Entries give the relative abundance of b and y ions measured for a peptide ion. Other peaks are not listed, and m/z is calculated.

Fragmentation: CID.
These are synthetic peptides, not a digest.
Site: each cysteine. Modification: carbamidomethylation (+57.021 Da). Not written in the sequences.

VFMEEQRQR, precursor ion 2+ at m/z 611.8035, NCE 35
175.119 136 y1
247.144 590 b2
294.172 545 y4++
303.178 500 y2
358.694 772 y5++
378.185 91 b3
423.215 136 y6++
459.279 136 y3
488.735 545 y7++
507.227 182 b4
524.748 136 b8++
562.269 681 y8++
587.337 999 y4
636.270 182 b5
716.380 136 y5
764.328 45 b6
845.422 136 y6
920.429 500 b7
976.463 136 y7
1048.488 590 b8

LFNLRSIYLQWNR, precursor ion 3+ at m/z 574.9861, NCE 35
175.119 30 y1
261.160 100 b2
289.162 70 y2
302.154 70 y4++
322.698 10 b5++
358.696 100 y5++
366.214 10 b6++
375.203 70 b3
422.756 130 b7++
440.227 180 y6++
475.241 519 y3
488.287 100 b4
496.769 140 y7++
504.287 270 b8++
540.285 90 y8++
560.829 470 b9++
603.300 480 y4
618.336 160 y9++
624.859 290 b10++
644.388 30 b5
674.878 170 y10++
716.384 210 y5
717.898 160 b11++
731.899 999 y11++
774.920 40 b12++
805.434 140 y12++
844.504 140 b7
879.447 190 y6
1007.567 150 b8
1120.651 40 b9
1248.710 10 b10

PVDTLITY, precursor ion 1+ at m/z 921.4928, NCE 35
312.155 430 b3
413.203 160 b4
526.287 679 b5
610.345 20 y5
639.371 999 b6
740.419 579 b7

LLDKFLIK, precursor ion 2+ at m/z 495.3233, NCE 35
147.113 50 y1
227.175 180 b2
260.197 60 y2
260.678 40 y4++
324.726 20 y5++
342.202 100 b3
365.729 20 b6++
373.281 50 y3
382.239 150 y6++
422.271 30 b7++
438.781 470 y7++
470.297 40 b4
520.349 120 y4
617.366 120 b5
648.444 200 y5
730.450 150 b6
763.471 999 y6
843.534 330 b7
876.555 110 y7

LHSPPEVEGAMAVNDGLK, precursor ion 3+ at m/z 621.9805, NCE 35
251.150 10 b2
260.197 10 y2
317.218 20 y3
380.703 20 b7++
424.221 100 y8++
432.245 50 y4
445.224 60 b8++
459.739 30 y9++
473.735 70 b9++
488.250 60 y10++
509.254 350 b10++
546.288 270 y5
552.771 50 y11++
574.774 529 b11++
602.306 40 y12++
610.292 999 b12++
645.357 609 y6
659.827 370 b13++
661.330 70 b6
716.394 460 y7
760.399 30 b7
774.362 80 b15++
802.872 70 b16++
807.396 20 y16++
847.434 210 y8
859.414 260 b17++
889.441 40 b8
918.471 30 y9
946.463 20 b9
975.493 50 y10
1017.500 80 b10

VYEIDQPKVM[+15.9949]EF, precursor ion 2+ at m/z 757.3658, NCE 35
263.139 130 b2
295.129 70 y2
392.182 250 b3
442.164 170 y3
447.723 10 y7++
487.253 20 b8++
505.266 140 b4
536.787 20 b9++
541.233 80 y4
561.779 40 y9++
610.305 280 b10++
620.293 320 b5
626.300 160 y10++
669.328 120 y5
674.826 999 b11++
707.832 190 y11++
748.351 769 b6
766.380 759 y6
845.404 30 b7
894.439 250 y7
973.499 70 b8
1009.466 490 y8
1072.567 270 b9
1122.550 270 y9
1219.603 420 b10
1251.593 250 y10
1348.645 20 b11

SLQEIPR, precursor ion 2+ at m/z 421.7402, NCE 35
175.119 20 y1
201.123 210 b2
272.172 320 y2
321.682 999 y5++
329.182 90 b3
378.224 30 y6++
385.256 130 y3
458.225 90 b4
514.298 400 y4
571.309 130 b5
642.357 619 y5

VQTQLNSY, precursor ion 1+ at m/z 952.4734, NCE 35
329.182 30 b3
383.156 20 y3
457.241 390 b4
496.240 100 y4
570.325 929 b5
624.299 230 y5
684.367 629 b6
725.346 919 y6
771.400 999 b7
853.405 40 y7

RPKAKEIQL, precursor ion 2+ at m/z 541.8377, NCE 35
254.161 140 b2
260.160 90 y2
355.719 10 b6++
373.245 30 y3
382.256 40 b3
412.261 140 b7++
453.293 70 b4
463.787 50 y8++
476.290 999 b8++
502.287 20 y4
581.388 130 b5
630.382 30 y5
701.419 20 y6
710.431 180 b6
823.515 400 b7
829.514 80 y7
926.567 60 y8

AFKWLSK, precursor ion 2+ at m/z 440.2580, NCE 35
147.113 60 y1
219.113 140 b2
234.145 140 y2
323.689 20 b5++
331.205 260 y5++
347.208 140 b3
404.739 410 y6++
533.287 739 b4
646.371 190 b5
661.403 999 y5
733.403 160 b6
808.472 50 y6